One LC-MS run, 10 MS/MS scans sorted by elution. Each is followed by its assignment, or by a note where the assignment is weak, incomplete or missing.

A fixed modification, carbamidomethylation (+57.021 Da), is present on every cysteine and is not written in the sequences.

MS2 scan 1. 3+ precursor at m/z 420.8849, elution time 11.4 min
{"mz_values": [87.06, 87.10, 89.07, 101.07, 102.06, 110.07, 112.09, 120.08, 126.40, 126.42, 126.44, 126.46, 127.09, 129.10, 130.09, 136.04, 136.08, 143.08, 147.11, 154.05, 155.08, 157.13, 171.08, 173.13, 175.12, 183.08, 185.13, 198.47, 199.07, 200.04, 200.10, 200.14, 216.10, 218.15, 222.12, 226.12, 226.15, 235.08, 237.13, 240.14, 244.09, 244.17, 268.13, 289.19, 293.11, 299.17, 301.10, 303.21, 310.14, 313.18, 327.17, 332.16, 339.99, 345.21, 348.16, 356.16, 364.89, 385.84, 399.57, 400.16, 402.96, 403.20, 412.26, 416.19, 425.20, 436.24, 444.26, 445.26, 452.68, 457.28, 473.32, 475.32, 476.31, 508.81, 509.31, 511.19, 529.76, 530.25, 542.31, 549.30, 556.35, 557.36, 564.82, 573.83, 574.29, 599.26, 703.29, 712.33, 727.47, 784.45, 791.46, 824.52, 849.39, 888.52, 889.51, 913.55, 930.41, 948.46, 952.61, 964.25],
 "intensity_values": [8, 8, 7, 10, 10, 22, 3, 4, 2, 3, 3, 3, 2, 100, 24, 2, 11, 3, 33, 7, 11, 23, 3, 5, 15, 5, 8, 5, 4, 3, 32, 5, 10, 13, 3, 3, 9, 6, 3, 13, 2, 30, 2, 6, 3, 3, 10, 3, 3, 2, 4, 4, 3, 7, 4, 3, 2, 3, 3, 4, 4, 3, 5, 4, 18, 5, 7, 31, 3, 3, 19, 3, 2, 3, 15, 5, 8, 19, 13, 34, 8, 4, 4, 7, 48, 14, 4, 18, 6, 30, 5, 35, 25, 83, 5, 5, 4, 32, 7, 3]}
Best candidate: IAQVHM[Dioxidation]PYAAK
Estimated probability: 0.90
Theoretical neutral mass: 1259.6332 Da
Cleavages seen: 7 of 10
Species: Sordaria macrospora
Labelled peaks:
y1-H2O: 129.10
y5: 549.30
y1: 147.11
y8: 948.46
y7: 849.39
y1-NH3: 130.09
a2: 157.13
imm(H): 110.07
y9-NH3++: 530.25
b6: 712.33
y7++: 425.20
y2: 218.15
imm(Y): 136.08
imm(Q): 101.07
b2: 185.13
y3: 289.19
b4: 412.26
y2-H2O: 200.14
VHM[Dioxidation] internal: 400.16
PYA internal: 332.16
b6-NH3++: 348.16
AQV internal: 299.17
PYAA internal: 403.20
b3: 313.18

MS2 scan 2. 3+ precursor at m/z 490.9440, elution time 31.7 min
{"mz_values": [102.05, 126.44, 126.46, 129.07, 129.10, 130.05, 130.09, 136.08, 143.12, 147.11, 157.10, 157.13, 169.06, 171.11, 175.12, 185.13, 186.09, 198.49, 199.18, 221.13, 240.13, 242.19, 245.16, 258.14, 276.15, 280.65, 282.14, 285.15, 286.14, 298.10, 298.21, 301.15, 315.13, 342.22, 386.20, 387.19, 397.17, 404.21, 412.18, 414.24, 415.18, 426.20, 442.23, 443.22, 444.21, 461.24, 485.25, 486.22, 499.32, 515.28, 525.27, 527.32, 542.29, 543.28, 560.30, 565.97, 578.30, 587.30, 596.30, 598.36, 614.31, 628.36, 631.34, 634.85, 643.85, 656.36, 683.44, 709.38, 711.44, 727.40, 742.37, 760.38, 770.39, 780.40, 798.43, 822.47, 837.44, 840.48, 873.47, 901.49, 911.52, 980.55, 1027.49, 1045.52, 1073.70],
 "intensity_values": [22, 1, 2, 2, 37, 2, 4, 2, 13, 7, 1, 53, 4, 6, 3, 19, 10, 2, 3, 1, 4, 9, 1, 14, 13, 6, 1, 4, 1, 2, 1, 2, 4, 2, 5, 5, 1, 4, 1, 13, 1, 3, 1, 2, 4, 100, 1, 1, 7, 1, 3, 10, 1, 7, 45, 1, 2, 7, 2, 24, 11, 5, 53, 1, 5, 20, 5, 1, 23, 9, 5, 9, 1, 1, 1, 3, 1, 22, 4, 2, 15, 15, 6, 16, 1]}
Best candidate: AILKGDLEAVGQEK
Estimated probability: 0.99
Theoretical neutral mass: 1469.8090 Da
Cleavages seen: 11 of 13
Species: Sordaria macrospora
Labelled peaks:
y4: 461.24
a2: 157.13
y6: 631.34
y5: 560.30
y1-H2O: 129.10
b6: 598.36
b7: 711.44
imm(E): 102.05
b8: 840.48
b2: 185.13
y10: 1045.52
b9: 911.52
y2-H2O: 258.14
y2: 276.15
AV-CO internal: 143.12
y6-NH3: 614.31
GQ internal: 186.09
LK internal: 242.19
y7: 760.38
y5-NH3: 543.28
y11++: 587.30
y1: 147.11
AV internal: 171.11
y5++: 280.65
y3-H2O: 386.20
y3-NH3: 387.19
y12++: 643.85
y7-H2O: 742.37
y4-NH3: 444.21
GQE internal: 315.13
y1-NH3: 130.09
y3: 404.21
VGQ internal: 285.15
y8: 873.47
b8-H2O: 822.47
KGD internal: 301.15
y11-H2O++: 578.30
GDLE internal: 415.18
VG internal: 157.10
b3: 298.21
y5-H2O: 542.29
GDL internal: 286.14

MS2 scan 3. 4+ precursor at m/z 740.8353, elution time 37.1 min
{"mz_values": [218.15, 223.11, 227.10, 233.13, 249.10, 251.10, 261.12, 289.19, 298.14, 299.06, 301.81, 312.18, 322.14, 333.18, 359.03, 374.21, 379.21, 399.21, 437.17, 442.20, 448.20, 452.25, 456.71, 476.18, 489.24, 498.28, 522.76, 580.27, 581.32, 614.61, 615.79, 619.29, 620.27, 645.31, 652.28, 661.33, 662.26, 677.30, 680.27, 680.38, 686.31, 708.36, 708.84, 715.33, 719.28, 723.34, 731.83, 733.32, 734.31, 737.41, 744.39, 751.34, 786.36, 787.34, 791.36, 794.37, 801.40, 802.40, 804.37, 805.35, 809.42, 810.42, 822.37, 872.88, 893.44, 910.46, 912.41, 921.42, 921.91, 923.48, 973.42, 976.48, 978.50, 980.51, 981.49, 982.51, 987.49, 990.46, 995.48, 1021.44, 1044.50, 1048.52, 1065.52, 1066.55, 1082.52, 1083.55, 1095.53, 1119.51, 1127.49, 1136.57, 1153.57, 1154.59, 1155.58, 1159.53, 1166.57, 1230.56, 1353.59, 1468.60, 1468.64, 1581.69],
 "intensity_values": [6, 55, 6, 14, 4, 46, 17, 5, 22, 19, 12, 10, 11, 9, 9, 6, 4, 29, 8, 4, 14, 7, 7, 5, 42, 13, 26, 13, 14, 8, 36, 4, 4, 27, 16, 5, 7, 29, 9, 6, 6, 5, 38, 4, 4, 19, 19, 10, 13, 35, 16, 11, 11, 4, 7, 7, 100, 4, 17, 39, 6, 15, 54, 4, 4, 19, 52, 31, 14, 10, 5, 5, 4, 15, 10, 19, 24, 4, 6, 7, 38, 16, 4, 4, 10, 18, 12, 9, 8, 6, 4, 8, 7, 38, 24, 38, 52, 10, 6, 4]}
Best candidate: QHLEENAPAEPYLDPESQPETHN[Deamidated]GEK
Estimated probability: 0.98
Theoretical neutral mass: 2959.3108 Da
Cleavages seen: 15 of 25
Species: Sordaria macrospora
Labelled peaks:
b7: 822.37
y12: 1353.59
y8: 912.41
b7-NH3: 805.35
y16++: 921.42
y12++: 677.30
PAE internal: 298.14
a6: 723.34
b14++: 804.37
y4: 448.20
b6-NH3: 734.31
b6: 751.34
b6-H2O: 733.32
y13: 1468.60
b10: 1119.51
y3: 333.18
y10: 1127.49
y16+++: 614.61
y14++: 791.36
a7: 794.37
y8++: 456.71
y18++: 1021.44
y6: 686.31
PYL internal: 374.21
b9-NH3: 973.42
b9: 990.46
b2-NH3: 249.10
b5-NH3: 620.27
y15++: 872.88
PYLDPE internal: 715.33
y14: 1581.69
b3: 379.21
b5-H2O: 619.29
PESQ internal: 442.20

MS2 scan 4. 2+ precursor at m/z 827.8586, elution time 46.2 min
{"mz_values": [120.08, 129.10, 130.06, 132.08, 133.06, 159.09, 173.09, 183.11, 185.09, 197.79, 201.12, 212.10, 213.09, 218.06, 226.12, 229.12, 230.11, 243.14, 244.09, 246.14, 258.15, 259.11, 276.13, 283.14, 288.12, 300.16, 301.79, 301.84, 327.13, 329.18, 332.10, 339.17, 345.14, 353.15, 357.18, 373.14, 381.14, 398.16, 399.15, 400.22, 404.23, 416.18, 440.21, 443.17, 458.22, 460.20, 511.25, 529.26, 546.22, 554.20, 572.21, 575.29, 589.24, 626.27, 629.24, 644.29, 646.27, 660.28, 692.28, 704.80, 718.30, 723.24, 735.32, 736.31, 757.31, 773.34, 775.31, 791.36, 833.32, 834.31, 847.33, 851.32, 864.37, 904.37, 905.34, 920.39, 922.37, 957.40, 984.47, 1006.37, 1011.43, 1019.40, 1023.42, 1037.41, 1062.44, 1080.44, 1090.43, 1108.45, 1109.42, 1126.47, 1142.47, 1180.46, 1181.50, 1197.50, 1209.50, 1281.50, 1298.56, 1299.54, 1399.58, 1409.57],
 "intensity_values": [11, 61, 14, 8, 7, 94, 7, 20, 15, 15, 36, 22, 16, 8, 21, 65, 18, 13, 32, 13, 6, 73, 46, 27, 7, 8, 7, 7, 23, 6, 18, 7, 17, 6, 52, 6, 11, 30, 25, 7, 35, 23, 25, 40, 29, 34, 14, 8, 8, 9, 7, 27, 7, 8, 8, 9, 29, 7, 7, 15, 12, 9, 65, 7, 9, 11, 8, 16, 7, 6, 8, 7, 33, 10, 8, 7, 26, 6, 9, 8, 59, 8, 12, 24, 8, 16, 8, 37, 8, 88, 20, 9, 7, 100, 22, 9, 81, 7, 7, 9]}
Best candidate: LDQTADFECGNKWA
Estimated probability: 0.99
Theoretical neutral mass: 1653.7093 Da
Cleavages seen: 10 of 13
Species: Sordaria macrospora
Labelled peaks:
y10: 1197.50
imm(W): 159.09
y9: 1126.47
y11: 1298.56
b2: 229.12
y6: 735.32
y8: 1011.43
b3: 357.18
y2: 276.13
y9-H2O: 1108.45
a2: 201.12
y3: 404.23
CGNK internal: 460.20
y7: 864.37
DQ internal: 244.09
b4: 458.22
y5: 575.29
b4-H2O: 440.21
DQTA internal: 416.18
DQT-H2O internal: 327.13
QT-H2O internal: 212.10
CGN internal: 332.10
QT internal: 230.11
DQT internal: 345.14
b7: 791.36
y12-H2O++: 704.80
b5-H2O: 511.25
NK internal: 243.14
y6-NH3: 718.30
imm(F): 120.08
b7-H2O: 773.34
b6: 644.29
b6-H2O: 626.27
CG internal: 218.06
b5: 529.26
TAD internal: 288.12
TA internal: 173.09
b3-H2O: 339.17
a3: 329.18

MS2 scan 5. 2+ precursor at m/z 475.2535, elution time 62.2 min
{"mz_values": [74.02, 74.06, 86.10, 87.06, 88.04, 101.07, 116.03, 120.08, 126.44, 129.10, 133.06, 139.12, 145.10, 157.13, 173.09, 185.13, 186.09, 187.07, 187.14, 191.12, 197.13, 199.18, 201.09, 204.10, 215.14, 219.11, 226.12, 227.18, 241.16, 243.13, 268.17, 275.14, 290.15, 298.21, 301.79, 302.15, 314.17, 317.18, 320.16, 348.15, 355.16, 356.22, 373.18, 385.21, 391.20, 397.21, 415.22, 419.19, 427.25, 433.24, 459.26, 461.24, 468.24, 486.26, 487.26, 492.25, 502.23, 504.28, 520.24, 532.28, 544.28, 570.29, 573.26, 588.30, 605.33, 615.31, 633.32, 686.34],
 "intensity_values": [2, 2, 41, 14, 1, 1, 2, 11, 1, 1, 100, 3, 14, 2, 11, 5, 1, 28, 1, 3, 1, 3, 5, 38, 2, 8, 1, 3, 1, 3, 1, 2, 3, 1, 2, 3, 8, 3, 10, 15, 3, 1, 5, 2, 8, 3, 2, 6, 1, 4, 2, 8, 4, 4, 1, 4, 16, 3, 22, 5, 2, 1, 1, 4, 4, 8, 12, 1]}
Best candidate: TAFAEIIAN
Estimated probability: 0.99
Theoretical neutral mass: 948.4916 Da
Cleavages seen: 7 of 8
Species: Sordaria macrospora
Labelled peaks:
y1: 133.06
imm(L/I): 86.10
y2: 204.10
y2-NH3: 187.07
b5: 520.24
b5-H2O: 502.23
FAE internal: 348.15
a2: 145.10
imm(N): 87.06
b6: 633.32
b2: 173.09
imm(F): 120.08
b3: 320.16
b4: 391.20
AF internal: 219.11
b6-H2O: 615.31
AEI internal: 314.17
FAEI internal: 461.24
AFAE internal: 419.19
AE internal: 201.09
IA internal: 185.13
a5: 492.25
a6: 605.33
II internal: 227.18
AFA internal: 290.15
II-CO internal: 199.18
EI internal: 243.13
b3-H2O: 302.15
y3: 317.18
AF-CO internal: 191.12
y1-NH3: 116.03
EI-CO internal: 215.14
IA-CO internal: 157.13
a1: 74.06
IIA internal: 298.21
AEII internal: 427.25
EII internal: 356.22
y2-H2O: 186.09

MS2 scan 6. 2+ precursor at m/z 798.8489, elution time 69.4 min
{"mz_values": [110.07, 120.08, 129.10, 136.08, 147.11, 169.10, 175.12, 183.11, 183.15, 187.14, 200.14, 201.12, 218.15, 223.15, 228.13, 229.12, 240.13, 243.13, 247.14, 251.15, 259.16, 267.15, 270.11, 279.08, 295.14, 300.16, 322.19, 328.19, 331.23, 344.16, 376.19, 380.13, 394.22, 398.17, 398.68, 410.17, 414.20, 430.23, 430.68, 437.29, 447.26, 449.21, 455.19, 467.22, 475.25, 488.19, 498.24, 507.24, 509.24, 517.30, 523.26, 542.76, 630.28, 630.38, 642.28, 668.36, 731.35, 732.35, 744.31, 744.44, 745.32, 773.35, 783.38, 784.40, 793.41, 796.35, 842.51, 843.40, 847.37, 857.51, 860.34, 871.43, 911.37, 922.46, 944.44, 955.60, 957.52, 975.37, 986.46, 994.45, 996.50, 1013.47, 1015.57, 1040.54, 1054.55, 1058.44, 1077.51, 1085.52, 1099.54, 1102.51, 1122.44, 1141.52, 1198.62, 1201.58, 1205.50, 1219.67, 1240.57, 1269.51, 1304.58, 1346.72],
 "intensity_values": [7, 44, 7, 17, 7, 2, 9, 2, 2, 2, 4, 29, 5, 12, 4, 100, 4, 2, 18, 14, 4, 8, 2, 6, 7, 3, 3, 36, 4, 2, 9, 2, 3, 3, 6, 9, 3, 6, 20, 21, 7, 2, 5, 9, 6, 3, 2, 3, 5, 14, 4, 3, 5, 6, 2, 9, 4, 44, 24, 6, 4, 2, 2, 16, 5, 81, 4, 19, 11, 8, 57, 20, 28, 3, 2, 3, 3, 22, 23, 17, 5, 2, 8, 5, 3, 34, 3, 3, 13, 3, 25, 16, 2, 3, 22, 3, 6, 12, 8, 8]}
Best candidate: VEVFFDPM[Dioxidation]MM[Oxidation]FR
Estimated probability: 0.35
Next best: VEVFFDPM[Dioxidation]M[Oxidation]MFR 0.30; VEVFFDPMM[Dioxidation]M[Oxidation]FR 0.25
Species: Sordaria macrospora
Labelled peaks for the leading candidate:
b2: 229.12
y6-CH4SO: 796.35
y6: 860.34
imm(F): 120.08
b3: 328.19
y8-CH4SO: 1058.44
a2: 201.12
y7-CH4SO: 911.37
y8: 1122.44
y7: 975.37
y6++: 430.68
y9: 1269.51
y1: 175.12
FFD internal: 410.17
EVF internal: 376.19
y10-CH4SO: 1304.58
a4: 447.26
y6-CH4SO++: 398.68
b4: 475.25
VFFD internal: 509.24
EVFF internal: 523.26
y2: 322.19
y7++: 488.19

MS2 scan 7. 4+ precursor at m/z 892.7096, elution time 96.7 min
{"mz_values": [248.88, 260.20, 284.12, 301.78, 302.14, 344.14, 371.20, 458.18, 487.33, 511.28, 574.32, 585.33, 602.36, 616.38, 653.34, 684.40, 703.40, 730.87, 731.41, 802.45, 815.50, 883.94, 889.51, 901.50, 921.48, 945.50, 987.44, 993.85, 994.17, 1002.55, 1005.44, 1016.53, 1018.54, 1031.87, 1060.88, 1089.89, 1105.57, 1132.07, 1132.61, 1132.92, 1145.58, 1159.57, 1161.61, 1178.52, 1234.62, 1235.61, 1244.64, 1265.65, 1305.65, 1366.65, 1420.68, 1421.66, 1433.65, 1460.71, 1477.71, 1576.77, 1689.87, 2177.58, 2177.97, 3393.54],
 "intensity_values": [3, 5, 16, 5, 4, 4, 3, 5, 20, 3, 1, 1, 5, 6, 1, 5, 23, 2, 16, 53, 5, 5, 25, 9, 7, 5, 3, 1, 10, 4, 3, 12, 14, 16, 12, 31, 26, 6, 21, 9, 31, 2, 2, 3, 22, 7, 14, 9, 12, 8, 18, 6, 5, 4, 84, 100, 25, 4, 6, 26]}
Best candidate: ATESSIW[Dioxidation]AEAVKPYLTVIVGDAESESVTDALRK
Estimated probability: 0.75
Labelled peaks:
y15: 1576.77
y14: 1477.71
y10: 1105.57
y16: 1689.87
y8: 889.51
y6: 703.40
y11: 1234.62
y4: 487.33
y13: 1420.68
b3-H2O: 284.12
y9: 1018.54
b12: 1305.65
b21++: 1132.07
y5: 602.36
y18++: 945.50
b5-H2O: 458.18
b3: 302.14
y14-NH3: 1460.71
y12++: 653.34
y27+++: 993.85
y5-NH3: 585.33

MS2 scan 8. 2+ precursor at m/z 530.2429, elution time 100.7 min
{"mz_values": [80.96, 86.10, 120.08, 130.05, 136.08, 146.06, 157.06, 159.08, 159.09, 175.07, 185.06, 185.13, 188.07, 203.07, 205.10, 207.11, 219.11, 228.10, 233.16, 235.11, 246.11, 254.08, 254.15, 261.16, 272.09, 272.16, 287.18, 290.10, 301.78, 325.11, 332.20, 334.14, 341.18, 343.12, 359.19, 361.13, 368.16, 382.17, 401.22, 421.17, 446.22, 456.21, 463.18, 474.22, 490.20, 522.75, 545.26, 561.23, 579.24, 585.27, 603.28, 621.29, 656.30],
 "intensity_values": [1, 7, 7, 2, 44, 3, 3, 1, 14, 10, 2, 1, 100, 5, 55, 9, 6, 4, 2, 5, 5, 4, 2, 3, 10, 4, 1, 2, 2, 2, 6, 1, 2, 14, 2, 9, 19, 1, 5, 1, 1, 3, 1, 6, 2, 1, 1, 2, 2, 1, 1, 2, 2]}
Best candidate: DSSALFAYW
Estimated probability: 0.99
Theoretical neutral mass: 1058.4709 Da
Cleavages seen: 7 of 8
Species: Sordaria macrospora
Labelled peaks:
y1: 205.10
imm(Y): 136.08
y2: 368.16
imm(W): 159.09
b4-H2O: 343.12
b3-H2O: 272.09
a2: 175.07
AY-CO internal: 207.11
b4: 361.13
imm(F): 120.08
imm(L/I): 86.10
ALF internal: 332.20
b5: 474.22
FA internal: 219.11
SSA internal: 246.11
b2: 203.07
AY internal: 235.11
SAL internal: 272.16
SSA-H2O internal: 228.10
b5-H2O: 456.21
LF internal: 261.16
b6: 621.29
b3: 290.10
SAL-H2O internal: 254.15
LF-CO internal: 233.16
SSAL internal: 359.19
b2-H2O: 185.06
SA internal: 159.08
a5: 446.22
FAY internal: 382.17
b6-H2O: 603.28
AL internal: 185.13

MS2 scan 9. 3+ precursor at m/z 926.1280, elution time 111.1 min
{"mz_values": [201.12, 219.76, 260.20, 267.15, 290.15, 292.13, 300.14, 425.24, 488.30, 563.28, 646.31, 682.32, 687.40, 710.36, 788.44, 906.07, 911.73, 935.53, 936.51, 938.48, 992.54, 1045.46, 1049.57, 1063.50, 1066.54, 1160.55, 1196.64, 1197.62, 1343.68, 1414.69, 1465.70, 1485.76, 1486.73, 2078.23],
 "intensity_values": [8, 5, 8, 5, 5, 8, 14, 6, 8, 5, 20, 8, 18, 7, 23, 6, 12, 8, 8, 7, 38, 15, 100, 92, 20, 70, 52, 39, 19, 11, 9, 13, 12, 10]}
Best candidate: LSYQATGDLNPMAAFFGGFTAQEVLK
Estimated probability: 0.99
Theoretical neutral mass: 2775.3578 Da
Cleavages seen: 14 of 25
Species: Sordaria macrospora
Labelled peaks:
y10: 1049.57
b10: 1063.50
b11: 1160.55
y11: 1196.64
y9: 992.54
y7: 788.44
b6-H2O: 646.31
y12: 1343.68
y6: 687.40
PMA internal: 300.14
y14: 1485.76
y8: 935.53
y4: 488.30
YQ internal: 292.13
b2: 201.12
y2: 260.20
b5: 563.28
AAF internal: 290.15

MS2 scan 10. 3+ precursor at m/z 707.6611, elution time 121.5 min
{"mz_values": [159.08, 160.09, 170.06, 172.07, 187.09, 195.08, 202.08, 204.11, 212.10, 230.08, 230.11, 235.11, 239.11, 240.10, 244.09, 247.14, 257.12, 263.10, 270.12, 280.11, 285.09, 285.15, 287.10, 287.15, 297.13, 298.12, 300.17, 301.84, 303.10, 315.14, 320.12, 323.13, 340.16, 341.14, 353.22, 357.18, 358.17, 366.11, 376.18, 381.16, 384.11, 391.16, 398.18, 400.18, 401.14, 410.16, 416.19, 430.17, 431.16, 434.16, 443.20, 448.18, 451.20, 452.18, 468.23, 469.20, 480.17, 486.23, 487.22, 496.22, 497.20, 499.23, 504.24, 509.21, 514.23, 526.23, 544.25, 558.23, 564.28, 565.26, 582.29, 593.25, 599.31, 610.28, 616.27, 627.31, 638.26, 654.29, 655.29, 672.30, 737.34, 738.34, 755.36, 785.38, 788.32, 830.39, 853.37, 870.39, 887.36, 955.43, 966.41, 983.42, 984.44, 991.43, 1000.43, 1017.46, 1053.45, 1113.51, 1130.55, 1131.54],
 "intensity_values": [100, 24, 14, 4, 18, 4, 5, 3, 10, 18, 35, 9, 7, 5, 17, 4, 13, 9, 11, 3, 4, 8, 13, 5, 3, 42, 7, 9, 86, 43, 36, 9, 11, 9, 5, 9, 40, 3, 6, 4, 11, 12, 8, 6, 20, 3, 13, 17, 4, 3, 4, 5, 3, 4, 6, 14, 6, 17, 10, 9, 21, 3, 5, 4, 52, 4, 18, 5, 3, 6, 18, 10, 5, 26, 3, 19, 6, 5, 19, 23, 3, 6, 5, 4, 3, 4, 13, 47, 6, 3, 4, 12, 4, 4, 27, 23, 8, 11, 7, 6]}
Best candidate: NDGNLLQDFIWQTQQWD
Estimated probability: 0.99
Theoretical neutral mass: 2119.9599 Da
Cleavages seen: 11 of 16
Species: Sordaria macrospora
Labelled peaks:
b5: 514.23
b8: 870.39
QTQ internal: 358.17
y2: 320.12
b9-NH3: 1000.43
b6-NH3: 610.28
b9: 1017.46
b5-NH3: 497.20
b4: 401.14
b6: 627.31
b2: 230.08
WQTQ internal: 544.25
a5: 486.23
y3-H2O: 430.17
WQT internal: 416.19
b3: 287.10
b8-NH3: 853.37
QDF internal: 391.16
QTQ-H2O internal: 340.16
b4-NH3: 384.11
b10-NH3: 1113.51
LQD internal: 357.18
b5-H2O: 496.22
WQT-H2O internal: 398.18
GNL internal: 285.15
b10: 1130.55
b7-NH3: 738.34
DFI internal: 376.18
DGNL internal: 400.18
a2: 202.08
y3: 448.18
b7: 755.36
LQDF internal: 504.24
a6: 599.31
y4-H2O: 558.23
y3-NH3: 431.16
y7: 991.43
y6-NH3: 788.32
b7-H2O: 737.34

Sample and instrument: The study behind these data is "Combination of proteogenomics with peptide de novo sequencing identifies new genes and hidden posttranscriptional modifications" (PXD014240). The analysed material came from Sordaria macrospora. Sample details: strain: R19027 (wild type); genotype: wild type; genome: PRJNA391581; material: mycelium; time: 7 days; medium: BMM liquid medium; method: trypsin digestion, pH 8. Proteins were digested with trypsin.